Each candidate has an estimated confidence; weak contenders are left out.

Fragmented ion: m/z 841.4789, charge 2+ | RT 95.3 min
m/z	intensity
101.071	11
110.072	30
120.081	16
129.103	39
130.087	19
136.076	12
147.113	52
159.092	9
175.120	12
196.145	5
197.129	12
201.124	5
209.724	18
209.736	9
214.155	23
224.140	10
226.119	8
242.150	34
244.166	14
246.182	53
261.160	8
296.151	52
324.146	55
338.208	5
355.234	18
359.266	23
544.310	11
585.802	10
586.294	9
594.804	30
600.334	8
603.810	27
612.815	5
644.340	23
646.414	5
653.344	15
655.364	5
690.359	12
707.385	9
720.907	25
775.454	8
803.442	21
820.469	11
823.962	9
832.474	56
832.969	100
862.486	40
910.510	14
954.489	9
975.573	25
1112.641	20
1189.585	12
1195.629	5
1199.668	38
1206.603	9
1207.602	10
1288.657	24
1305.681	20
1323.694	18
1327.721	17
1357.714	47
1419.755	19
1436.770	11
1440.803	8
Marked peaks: y1 +K 147.113; y2 +V 246.182; y3 +I 359.266; y6 +TSV 646.414; y7 +E 775.454; y8 +S 862.486; y9 +I 975.573; y10 +H 1112.641; y11 +S 1199.668; y11^2 600.334; y12 +Q 1327.721; y13 +L 1440.803; y13^2 720.907; b2 +QL 242.150; b3 +L 355.234; b6 +QSH 707.385; b7 +I 820.469; b11^2 612.815; b12 +V 1323.694; b13 +I 1436.770; y1-H2O 129.103; y1-NH3 130.087; y12-H2O^2 655.364; b2-H2O 224.140; b3-NH3 338.208; b6-NH3 690.359; b7-NH3 803.442; b11-H2O 1206.603; b11-NH3 1207.602; b11-H2O^2 603.810; b12-H2O 1305.681; b12-H2O^2 653.344; b13-NH3 1419.755; a1 101.071; a2 214.155; precursor-H2O^2 832.474; precursor-NH3^2 832.969; int IS 201.124; imm H 110.072
Peptide: QLLQSHISETSVIVK [confident]
PTMs: none | Elemental formula: C74H128N20O24 | Calculated monoisotopic mass: 1680.9410 Da | Explained intensity: 67% | Taxon: Homo sapiens | Neutral mass: 1680.943 Da | Order taken from the database: Q1-L2, T10-S11

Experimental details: The analysed material came from Homo sapiens. Fragmentation used: HCD.